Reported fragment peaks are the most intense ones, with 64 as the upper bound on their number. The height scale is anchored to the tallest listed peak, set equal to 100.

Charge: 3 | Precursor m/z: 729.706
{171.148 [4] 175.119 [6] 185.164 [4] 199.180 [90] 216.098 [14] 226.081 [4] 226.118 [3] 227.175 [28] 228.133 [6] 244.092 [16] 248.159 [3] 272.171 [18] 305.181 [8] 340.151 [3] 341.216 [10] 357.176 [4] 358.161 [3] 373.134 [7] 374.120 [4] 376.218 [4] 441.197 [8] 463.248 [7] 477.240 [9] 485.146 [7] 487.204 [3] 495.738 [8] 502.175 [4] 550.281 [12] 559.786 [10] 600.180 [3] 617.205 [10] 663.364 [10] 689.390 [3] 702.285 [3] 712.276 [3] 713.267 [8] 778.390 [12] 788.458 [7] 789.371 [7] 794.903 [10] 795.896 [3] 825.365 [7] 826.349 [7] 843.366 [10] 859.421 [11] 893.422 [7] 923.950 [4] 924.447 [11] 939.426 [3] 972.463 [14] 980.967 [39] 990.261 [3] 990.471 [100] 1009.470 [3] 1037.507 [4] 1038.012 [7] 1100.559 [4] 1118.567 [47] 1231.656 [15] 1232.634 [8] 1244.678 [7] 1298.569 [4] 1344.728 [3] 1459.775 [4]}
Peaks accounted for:
a2 199.180
internal SAG 216.098
internal NE-18 226.081
b2 227.175
internal LN 228.133
internal NE 244.092
y2 248.159
y3 305.181
internal EDL-18 340.151
b3 341.216
internal LNE 357.176
internal EDL 358.161
internal NEE 373.134
internal EED 374.120
y4 376.218
internal PDDI 441.197
y5 463.248
internal EEDL 487.204
y10(2+) 495.738
internal NEEE 502.175
y6 550.281
y11(2+) 559.786
y7 663.364
y8 778.390
y15(2+) 794.903
b7-18 825.365
b7-17 826.349
b7 843.366
y16(2+) 859.421
y9 893.422
y17(2+) 923.950
b8-17 939.426
y10-18 972.463
y18(2+) 980.967
y10 990.471
y19(2+) 1037.507
y19(2+) iso1 1038.012
y11-18 1100.559
y11 1118.567
y12 1231.656
y13 1344.728
Suggested sequence: LLNEEEDLIKPDDISSAGTK (99%)
Mods: none | Calculated monoisotopic mass: 2186.0954 Da | Share of listed intensity explained: 80% | Bond coverage: 17 of 19 | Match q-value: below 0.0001 | Source protein: Target of rapamycin complex 1 subunit TCO89 (TCO89, Q08921) | Protein positions: 372-391 | Organism: Saccharomyces cerevisiae

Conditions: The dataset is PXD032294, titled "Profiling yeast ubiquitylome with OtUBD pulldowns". The sample comes from Saccharomyces cerevisiae. Sample details: material: whole cell lysate, affinity pulldown eluate; medium: YPD; time: mid-exponential phase. Digestion was done with trypsin. Measured on Q Exactive.